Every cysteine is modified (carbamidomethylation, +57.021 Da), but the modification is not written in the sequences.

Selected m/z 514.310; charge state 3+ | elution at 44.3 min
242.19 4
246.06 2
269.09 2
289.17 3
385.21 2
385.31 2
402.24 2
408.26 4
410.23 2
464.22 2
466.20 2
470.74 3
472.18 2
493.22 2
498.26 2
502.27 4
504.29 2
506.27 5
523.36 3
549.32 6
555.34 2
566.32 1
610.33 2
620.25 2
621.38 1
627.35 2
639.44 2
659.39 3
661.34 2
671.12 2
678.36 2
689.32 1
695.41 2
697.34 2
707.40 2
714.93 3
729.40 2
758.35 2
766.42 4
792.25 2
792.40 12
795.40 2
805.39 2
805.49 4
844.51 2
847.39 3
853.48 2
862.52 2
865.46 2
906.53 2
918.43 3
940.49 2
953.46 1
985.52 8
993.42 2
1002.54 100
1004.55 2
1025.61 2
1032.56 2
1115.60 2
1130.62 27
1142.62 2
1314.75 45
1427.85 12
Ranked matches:
* LIALKPLNEFINR, 99%
Modified residues: none; Calculated monoisotopic mass: 1539.9137 Da; Bonds covered: 9 of 12; Measured neutral mass: 1539.908 Da; Order not shown by the fragments: A3-L4, P6-L7, N12-R13
Ion assignments:
1002.54,y8
1314.75,y11
1130.62,y9
792.40,y6
1427.85,y12
985.52,y8-NH3
549.32,y4
289.17,y2
661.34,y5-NH3
385.21,y3-NH3
678.36,y5
402.24,y3

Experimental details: Organism of origin: Flavobacterium johnsoniae. Proteins were proteolysed with trypsin. These spectra were measured on timsTOF Pro.